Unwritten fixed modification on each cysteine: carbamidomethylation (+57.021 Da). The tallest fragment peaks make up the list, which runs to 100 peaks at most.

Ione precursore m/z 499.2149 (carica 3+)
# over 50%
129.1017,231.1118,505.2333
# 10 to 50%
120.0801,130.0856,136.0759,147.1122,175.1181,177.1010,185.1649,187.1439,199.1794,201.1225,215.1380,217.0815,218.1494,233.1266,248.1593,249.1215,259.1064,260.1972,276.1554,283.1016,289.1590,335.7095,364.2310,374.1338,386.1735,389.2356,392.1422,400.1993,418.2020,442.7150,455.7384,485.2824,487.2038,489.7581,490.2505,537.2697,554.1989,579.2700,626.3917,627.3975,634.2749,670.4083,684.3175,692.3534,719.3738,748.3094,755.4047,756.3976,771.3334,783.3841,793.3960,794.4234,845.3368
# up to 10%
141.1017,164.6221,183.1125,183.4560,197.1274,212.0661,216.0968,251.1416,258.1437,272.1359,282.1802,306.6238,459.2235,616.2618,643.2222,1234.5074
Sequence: EFDLENNESENR
P(correct): 99%
Next best: none close
Modifications: none
Precursor error: +0.4 ppm
Bonds covered: 6 of 11
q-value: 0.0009
Order not shown by the fragments: E1-D3, L4-E5, N7-S9
Peak identities:
m/z 120.08: immonium F
m/z 175.12: y1
m/z 249.12: a2
m/z 259.11: b2-H2O
m/z 272.14: y2-NH3
m/z 289.16: y2
m/z 374.13: b3-H2O
m/z 392.14: b3
m/z 418.20: y3
m/z 487.20: y8-H2O^2
m/z 616.26: b5-H2O
m/z 634.27: b5
m/z 748.31: b6

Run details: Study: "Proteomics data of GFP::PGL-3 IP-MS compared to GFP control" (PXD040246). Sample organism: Caenorhabditis elegans. Sample conditions: material: embryos; treatment: heat stress (26 °C); extract: GFP-Trap immunoprecipitation. The digestion used trypsin. Instrument: Orbitrap Exploris 480 (fragmentation by HCD).